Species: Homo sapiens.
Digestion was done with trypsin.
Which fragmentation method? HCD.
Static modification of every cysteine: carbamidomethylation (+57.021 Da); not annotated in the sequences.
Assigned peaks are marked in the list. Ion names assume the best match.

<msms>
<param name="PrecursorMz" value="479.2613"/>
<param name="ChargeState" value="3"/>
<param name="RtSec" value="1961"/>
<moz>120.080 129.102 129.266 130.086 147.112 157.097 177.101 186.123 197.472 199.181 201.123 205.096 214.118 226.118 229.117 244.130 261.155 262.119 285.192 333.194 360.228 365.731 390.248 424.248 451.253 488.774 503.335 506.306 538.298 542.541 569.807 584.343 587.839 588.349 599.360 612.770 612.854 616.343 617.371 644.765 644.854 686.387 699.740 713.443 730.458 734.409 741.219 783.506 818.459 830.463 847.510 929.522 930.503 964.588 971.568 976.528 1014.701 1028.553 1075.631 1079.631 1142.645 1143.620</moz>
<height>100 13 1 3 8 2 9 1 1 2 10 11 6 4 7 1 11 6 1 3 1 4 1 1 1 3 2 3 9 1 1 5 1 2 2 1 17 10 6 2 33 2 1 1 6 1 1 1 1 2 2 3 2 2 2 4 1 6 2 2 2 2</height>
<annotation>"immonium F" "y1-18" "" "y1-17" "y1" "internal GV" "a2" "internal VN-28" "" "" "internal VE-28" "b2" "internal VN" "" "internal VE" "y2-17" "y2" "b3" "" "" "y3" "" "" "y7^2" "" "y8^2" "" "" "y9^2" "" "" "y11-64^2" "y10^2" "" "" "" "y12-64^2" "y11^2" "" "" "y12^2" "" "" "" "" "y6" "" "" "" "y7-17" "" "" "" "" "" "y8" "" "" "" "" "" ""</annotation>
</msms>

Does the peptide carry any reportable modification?
Yes, modified as follows: oxidation on M9.

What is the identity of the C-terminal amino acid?
Lysine (K).

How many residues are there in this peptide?
13 residues long.

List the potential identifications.
  FGGVVELRM(ox)AVNK, probability 0.99

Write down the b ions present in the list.
b2 and b3.

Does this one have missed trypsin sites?
1: after R8.